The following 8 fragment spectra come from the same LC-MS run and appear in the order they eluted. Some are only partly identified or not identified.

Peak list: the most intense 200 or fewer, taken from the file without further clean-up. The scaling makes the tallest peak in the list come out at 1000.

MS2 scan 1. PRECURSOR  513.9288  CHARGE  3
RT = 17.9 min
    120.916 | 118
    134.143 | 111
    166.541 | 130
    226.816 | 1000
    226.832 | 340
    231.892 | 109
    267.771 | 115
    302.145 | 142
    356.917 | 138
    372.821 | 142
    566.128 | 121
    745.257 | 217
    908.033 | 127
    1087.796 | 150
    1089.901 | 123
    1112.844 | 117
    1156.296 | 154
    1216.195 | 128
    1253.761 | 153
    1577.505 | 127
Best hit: unassigned

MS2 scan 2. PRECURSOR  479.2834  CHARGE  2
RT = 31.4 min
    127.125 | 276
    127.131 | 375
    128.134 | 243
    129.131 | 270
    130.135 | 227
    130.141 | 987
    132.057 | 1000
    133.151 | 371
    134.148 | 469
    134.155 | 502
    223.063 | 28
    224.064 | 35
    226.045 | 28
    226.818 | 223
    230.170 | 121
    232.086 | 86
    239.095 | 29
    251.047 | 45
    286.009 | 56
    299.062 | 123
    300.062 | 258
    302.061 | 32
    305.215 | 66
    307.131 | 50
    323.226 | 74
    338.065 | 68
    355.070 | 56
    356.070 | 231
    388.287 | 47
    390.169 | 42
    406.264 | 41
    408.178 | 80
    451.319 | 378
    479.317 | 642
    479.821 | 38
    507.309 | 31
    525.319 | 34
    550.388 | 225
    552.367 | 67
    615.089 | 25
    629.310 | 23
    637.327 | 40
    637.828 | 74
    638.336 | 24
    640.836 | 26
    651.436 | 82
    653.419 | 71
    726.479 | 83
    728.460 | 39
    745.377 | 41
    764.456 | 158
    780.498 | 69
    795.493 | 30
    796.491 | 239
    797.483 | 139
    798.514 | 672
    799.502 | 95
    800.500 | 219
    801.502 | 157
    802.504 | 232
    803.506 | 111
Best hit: no reliable match

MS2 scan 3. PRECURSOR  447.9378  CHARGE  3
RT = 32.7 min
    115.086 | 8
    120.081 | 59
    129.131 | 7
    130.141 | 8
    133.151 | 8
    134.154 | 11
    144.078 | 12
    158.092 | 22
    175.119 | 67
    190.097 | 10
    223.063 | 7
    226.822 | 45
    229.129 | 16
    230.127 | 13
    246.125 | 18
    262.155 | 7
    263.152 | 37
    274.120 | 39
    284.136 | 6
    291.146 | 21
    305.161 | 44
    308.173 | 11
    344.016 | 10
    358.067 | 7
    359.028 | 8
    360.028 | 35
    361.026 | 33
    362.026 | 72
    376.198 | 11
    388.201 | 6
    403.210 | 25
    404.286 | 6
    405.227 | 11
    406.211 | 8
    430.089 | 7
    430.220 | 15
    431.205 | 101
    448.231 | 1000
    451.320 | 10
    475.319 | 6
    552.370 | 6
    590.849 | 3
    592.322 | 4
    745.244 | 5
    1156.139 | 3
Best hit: no confident match

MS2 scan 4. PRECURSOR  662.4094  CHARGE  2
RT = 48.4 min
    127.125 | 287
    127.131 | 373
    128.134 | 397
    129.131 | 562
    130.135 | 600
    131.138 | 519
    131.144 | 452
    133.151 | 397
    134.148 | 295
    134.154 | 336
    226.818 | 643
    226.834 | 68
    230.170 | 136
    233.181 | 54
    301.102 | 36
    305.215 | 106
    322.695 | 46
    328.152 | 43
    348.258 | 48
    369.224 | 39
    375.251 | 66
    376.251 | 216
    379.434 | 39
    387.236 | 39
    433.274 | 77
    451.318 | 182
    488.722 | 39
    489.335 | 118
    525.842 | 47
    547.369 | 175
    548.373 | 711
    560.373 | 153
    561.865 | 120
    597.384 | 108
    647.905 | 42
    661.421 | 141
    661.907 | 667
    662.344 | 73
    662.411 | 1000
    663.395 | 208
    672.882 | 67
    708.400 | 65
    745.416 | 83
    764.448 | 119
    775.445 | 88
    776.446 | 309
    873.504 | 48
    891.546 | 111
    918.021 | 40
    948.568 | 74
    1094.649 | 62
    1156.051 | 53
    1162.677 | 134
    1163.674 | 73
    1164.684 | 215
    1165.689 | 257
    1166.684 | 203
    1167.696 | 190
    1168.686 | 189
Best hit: (+304.21)-ALATDPK(+304.21)
Probability correct: 60%
Fragment annotation:
m/z 127.125: tag reporter
m/z 127.131: tag reporter
m/z 128.134: tag reporter
m/z 129.131: tag reporter
m/z 130.135: tag reporter
m/z 131.138: tag reporter
m/z 131.144: tag reporter
m/z 133.151: tag reporter
m/z 134.148: tag reporter
m/z 134.154: tag reporter
m/z 305.215: cleaved tag
m/z 348.258: a1
m/z 376.251: b1
m/z 451.318: y1
m/z 489.335: b2
m/z 548.373: y2
m/z 560.373: b3
m/z 662.411: p++
m/z 764.448: y4
m/z 776.446: b5
m/z 873.504: b6
m/z 948.568: y6

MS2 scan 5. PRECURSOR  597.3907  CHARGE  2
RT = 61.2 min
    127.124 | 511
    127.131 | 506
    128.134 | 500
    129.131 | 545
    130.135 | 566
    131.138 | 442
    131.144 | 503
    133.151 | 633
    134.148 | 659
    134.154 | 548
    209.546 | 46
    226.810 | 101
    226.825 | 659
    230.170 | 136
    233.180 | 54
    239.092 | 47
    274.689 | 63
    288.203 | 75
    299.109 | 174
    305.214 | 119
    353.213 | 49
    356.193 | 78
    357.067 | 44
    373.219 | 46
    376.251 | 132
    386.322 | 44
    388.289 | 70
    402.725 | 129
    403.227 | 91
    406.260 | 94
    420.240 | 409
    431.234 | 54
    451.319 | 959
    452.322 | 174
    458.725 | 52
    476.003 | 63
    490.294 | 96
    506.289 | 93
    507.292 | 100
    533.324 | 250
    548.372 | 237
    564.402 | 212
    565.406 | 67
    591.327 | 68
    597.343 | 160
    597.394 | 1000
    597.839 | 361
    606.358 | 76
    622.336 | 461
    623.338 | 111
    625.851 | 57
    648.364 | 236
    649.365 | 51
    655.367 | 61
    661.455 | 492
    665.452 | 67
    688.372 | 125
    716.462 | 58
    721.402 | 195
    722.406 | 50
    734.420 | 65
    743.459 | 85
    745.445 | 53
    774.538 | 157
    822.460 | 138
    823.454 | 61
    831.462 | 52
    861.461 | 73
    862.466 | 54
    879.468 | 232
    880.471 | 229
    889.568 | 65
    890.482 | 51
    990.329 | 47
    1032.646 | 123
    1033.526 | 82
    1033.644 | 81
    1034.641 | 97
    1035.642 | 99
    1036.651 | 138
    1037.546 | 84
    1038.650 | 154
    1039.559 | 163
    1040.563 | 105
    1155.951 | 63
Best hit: unknown

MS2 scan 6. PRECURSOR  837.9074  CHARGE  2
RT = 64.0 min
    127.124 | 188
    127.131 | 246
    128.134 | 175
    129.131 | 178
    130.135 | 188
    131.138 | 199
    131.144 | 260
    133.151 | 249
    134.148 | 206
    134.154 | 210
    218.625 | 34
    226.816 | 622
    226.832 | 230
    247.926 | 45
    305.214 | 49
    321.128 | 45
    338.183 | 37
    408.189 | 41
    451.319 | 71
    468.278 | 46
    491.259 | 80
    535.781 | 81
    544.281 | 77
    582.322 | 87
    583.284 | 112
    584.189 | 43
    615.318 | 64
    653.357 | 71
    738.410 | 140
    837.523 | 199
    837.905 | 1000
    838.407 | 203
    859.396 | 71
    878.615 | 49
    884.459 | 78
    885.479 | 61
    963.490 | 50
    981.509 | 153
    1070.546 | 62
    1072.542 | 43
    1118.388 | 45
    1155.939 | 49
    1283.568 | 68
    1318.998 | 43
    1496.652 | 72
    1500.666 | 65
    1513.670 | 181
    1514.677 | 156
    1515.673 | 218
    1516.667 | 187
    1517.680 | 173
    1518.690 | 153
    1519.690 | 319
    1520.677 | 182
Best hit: (+304.21)-SNFYFESASYR
Probability correct: 90%
Calculated mass: 1673.8010 Da; Mass error: -0.5 ppm; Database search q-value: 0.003; Taxon: Bdellovibrio bacteriovorus
Fragment annotation:
m/z 127.124: tag reporter
m/z 127.131: tag reporter
m/z 128.134: tag reporter
m/z 129.131: tag reporter
m/z 130.135: tag reporter
m/z 131.138: tag reporter
m/z 131.144: tag reporter
m/z 133.151: tag reporter
m/z 134.148: tag reporter
m/z 134.154: tag reporter
m/z 305.214: cleaved tag
m/z 338.183: y2
m/z 408.189: y3-NH3
m/z 583.284: y5
m/z 653.357: b3
m/z 837.905: p++
m/z 838.407: p++ 13C
m/z 859.396: y7
m/z 963.490: b5
m/z 1283.568: y10

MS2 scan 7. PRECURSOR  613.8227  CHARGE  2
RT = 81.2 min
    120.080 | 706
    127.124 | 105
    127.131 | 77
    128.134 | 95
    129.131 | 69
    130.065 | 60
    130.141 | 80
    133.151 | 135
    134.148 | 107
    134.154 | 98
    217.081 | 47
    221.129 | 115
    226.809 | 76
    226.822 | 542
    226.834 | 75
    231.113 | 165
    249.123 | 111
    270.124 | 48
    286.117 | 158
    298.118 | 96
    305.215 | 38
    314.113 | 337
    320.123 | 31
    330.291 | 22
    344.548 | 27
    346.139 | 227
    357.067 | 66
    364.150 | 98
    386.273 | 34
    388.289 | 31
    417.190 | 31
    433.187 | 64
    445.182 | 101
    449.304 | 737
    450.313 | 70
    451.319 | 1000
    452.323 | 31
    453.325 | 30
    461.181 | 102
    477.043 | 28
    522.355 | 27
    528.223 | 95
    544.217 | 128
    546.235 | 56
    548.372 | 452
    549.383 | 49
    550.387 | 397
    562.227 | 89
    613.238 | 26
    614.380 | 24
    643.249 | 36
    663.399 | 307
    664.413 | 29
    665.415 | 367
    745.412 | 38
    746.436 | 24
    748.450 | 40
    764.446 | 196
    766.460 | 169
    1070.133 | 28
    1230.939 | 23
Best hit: no reliable match

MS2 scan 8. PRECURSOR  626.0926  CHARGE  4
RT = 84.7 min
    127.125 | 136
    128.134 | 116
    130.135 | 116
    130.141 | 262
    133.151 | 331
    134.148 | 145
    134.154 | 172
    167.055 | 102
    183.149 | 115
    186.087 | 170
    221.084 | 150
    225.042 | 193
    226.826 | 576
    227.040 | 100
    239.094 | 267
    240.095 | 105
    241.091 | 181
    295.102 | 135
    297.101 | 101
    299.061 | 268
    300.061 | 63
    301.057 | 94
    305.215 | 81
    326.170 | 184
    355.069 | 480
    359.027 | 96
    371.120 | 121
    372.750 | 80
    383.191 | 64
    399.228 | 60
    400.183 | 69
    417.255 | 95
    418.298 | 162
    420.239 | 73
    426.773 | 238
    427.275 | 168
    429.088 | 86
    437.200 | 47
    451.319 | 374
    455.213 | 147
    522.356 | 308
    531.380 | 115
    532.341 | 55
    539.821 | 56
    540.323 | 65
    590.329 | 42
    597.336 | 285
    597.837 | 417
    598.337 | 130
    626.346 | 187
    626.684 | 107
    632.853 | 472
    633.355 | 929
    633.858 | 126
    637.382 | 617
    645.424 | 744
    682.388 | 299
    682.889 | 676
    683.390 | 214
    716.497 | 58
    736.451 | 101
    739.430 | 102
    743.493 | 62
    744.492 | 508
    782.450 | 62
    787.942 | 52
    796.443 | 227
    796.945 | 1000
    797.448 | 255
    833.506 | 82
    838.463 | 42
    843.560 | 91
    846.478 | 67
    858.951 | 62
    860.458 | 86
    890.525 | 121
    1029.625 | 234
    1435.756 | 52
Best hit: not identified

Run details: The sample was prepared from Bdellovibrio bacteriovorus HD100. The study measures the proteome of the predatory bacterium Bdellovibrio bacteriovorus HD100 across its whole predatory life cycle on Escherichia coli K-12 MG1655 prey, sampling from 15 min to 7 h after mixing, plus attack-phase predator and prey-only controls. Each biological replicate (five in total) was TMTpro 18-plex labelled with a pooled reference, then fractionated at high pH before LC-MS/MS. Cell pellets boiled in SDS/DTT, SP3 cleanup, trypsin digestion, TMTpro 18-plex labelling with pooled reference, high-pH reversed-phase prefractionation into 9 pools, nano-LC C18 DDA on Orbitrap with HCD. Sample details: strain: HD100 and K-12 MG1655; material: cell pellet; genotype: wild type; medium: Ca/HEPES buffer. The peptides result from digestion with trypsin. Instrument = Orbitrap Fusion Lumos.